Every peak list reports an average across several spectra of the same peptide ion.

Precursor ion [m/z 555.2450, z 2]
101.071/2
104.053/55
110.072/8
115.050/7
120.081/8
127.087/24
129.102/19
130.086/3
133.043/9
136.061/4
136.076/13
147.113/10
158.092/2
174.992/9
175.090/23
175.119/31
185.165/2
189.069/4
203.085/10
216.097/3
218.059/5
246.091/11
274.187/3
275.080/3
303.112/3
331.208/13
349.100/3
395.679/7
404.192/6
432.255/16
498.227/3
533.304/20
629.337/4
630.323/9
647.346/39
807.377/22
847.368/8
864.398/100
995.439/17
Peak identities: y1 = 175.119 | y2 = 274.187 | y3 = 331.208 | y4 = 432.255 | y5 = 533.304 | y6 = 647.346 | y7 = 807.377 | y7^2 = 404.192 | y8 = 864.398 | y9 = 995.439 | y9^2 = 498.227 | b1 = 115.050 | b2 = 246.091 | b3 = 303.112 | y1-17 = 158.092 | y6-18 = 629.337 | y6-17 = 630.323 | y7-17^2 = 395.679 | y8-17 = 847.368 | internal-MG = 189.069 | internal-NT = 216.097 | internal-GC[+57.0215] = 218.059 | internal-C[+57.0215]N = 275.080 | internal-MGC[+57.0215] = 349.100 | imm(M) = 104.053 | imm(C(cam)) = 133.043
Hits: {"[+43.0058]-AMGC[+57.0215]NTTGVR": "99%"}
Calculated mass: 1108.4754 Da; Intensity explained: 75%; Cleavages seen: 9 of 9; Organism: Escherichia coli; Residues whose order the peaks leave open: none

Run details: Taxonomy: Escherichia coli. Note that fragmentation was by HCD.